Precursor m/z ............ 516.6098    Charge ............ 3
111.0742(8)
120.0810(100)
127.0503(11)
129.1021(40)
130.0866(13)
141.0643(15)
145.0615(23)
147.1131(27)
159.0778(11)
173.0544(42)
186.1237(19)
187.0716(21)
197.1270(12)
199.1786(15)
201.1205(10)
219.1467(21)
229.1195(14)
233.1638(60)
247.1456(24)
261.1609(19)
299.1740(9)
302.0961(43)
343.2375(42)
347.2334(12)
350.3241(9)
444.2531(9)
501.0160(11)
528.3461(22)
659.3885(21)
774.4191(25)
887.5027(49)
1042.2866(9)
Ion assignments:
| m/z | ion |
|---|---|
| 147.1131 | y1 +K |
| 343.2375 | y3 +PV |
| 528.3461 | y5 +GK |
| 659.3885 | y6 +M |
| 774.4191 | y7 +D |
| 887.5027 | y8 +L |
| 444.2531 | y8 2+ |
| 173.0544 | b2 +DG |
| 302.0961 | b3 +E |
| 129.1021 | y1-H2O |
| 130.0866 | y1-NH3 |
| 145.0615 | a2 |
| 159.0778 | GE-CO internal |
| 186.1237 | GK internal |
| 187.0716 | GE internal |
| 197.1270 | PV internal |
| 201.1205 | EV-CO internal |
| 219.1467 | VF-CO internal |
| 229.1195 | EV internal |
| 233.1638 | FI-CO internal |
| 247.1456 | VF internal |
| 261.1609 | FI internal |
| 120.0810 | imm(F) |
Candidates:
1. DGEVFILDMGKPVK | 99%
Elemental formula: C70H114N16O21S; Matched intensity: 87%; Bonds covered: 8 of 13; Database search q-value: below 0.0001; From protein: Capsular polysaccharide biosynthesis protein (SP_0103, A0A0H2UMZ0); Location: 509-522; Neutral mass: 1546.808 Da

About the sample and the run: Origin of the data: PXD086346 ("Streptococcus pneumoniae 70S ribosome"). The sample material stems from Streptococcus pneumoniae TIGR4. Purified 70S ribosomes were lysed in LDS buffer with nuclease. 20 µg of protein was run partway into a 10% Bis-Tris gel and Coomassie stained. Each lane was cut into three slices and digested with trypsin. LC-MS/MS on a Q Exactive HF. Conditions of this sample: strain: TIGR4; material: purified 70S ribosome; genotype: wild type; extract: in-gel trypsin digest, three gel slices. Protein digestion was performed with trypsin. Data acquired on Q Exactive HF.